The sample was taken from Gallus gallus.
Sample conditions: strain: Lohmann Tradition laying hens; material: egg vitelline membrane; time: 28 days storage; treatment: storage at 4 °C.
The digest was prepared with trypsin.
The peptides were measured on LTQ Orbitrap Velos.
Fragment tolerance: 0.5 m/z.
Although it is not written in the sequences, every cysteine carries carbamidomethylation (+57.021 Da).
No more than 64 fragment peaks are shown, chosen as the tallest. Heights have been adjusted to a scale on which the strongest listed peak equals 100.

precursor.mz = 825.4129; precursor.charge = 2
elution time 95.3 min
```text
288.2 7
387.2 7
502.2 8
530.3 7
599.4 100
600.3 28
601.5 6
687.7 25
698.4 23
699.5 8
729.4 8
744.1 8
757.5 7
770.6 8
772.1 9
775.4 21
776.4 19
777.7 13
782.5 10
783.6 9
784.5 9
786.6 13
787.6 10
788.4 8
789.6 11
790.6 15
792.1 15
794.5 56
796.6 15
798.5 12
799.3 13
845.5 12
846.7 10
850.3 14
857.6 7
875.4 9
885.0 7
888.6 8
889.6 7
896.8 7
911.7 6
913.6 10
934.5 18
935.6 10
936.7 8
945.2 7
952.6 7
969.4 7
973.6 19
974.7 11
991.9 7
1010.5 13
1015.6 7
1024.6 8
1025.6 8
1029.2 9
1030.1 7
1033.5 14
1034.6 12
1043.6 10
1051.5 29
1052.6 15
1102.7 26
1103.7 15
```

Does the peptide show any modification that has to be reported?
Yes, specifically oxidation on M8.

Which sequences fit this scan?
EFTGLEQM[Oxidation]VPDVIR
Assignment confidence: 99%

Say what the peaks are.
288.2 is y2 +IR; 387.2 is y3 +V; 599.4 is y5 +PD; 698.4 is y6 +V; 845.5 is y7 +M[Oxidation]; 973.6 is y8 +Q; 1102.7 is y9 +E; 687.7 is y12²⁺ +TGL; 952.6 is b8; 1051.5 is b9 +V; 530.3 is b5-H2O; 934.5 is b8-H2O; 1033.5 is b9-H2O; 600.3 is y5 13C; 699.5 is y6 13C; 935.6 is b8-H2O 13C; 974.7 is y8 13C; 1034.6 is b9-H2O 13C; 1052.6 is b9 13C; 1103.7 is y9 13C